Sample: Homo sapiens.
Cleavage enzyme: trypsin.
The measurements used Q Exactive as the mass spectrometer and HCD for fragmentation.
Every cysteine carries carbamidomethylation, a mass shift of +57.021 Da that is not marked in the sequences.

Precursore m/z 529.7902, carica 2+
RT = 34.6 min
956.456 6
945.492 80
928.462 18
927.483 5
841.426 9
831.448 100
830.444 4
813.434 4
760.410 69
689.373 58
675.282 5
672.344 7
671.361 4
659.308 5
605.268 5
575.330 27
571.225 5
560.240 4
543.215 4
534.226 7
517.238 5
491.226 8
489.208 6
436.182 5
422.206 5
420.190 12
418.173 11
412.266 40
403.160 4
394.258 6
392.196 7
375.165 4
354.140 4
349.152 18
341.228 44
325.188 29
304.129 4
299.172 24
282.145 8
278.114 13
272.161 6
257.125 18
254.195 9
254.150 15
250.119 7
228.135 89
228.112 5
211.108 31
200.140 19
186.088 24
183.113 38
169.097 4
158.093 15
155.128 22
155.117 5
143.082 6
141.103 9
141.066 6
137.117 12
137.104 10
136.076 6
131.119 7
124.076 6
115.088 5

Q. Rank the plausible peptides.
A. INAANYASVK(+8)
How sure: 0.99

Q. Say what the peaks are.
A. 831.448 y8, 228.135 b2, 945.492 y9, 760.410 y7, 689.373 y6, 341.228 y3, 412.266 y4, 211.108 b2-NH3, 575.330 y5, 186.088 int(NA), 299.172 b3, 155.128 y1, 200.140 a2, 928.462 y9-NH3, 349.152 int(ANY), 257.125 int(NAA), 158.093 int(NA-CO), 278.114 int(NY), 420.190 int(AANY), 137.117 y1-H2O, 254.195 y2, 282.145 b3-NH3, 672.344 y6-NH3, 250.119 int(NY-CO), 394.258 y4-H2O, 143.082 int(AA), 136.076 imm Y, 927.483 y9-H2O, 115.088 int(AA-CO), 436.182 int(NYAS), 671.361 y6-H2O, 813.434 y8-H2O

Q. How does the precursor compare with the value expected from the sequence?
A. Since the calculated m/z is 529.7897, the error works out to +1.0 ppm.

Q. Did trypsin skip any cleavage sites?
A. Count: 0.

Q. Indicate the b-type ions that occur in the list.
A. b2 and b3.

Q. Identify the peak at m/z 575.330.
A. The ion at m/z 575.330 is y5, corresponding to the last 5 residues (YASVK), charge 1+.